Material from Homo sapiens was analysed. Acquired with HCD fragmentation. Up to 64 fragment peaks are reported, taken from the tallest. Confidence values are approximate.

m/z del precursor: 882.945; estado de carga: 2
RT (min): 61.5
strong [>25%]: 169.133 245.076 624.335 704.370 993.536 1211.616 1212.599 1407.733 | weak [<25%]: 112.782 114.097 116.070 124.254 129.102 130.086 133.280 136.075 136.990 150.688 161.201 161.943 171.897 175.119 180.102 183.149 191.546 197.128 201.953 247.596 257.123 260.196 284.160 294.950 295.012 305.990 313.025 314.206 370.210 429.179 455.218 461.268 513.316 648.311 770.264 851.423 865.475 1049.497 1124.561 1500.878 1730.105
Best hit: EDLPVSMQQIYSNLK, 0.99
PTMs: none
Molecular formula: C77H125N19O26S
Calculated mass: 1763.8764 Da
Backbone bonds with an ion: 10 of 14
Protein's organism: Homo sapiens
Observed mass: 1763.875 Da
Residues the ladder does not order: E1-D2, Q9-I10, S12-N13, L14-K15
Fragment ions: 260.196 y2 +LK, 461.268 y4 +SN, 624.335 y5 +Y, 865.475 y7 +QI, 993.536 y8 +Q, 1124.561 y9 +M, 1211.616 y10 +S, 1407.733 y12 +PV, 704.370 y12(2+), 245.076 b2 +ED, 455.218 b4 +LP, 129.102 y1-18, 130.086 y1-17, 169.133 PV-28 internal, 197.128 PV internal, 257.123 QQ internal, 284.160 PVS internal, 370.210 QQI internal, 136.075 Imm-Y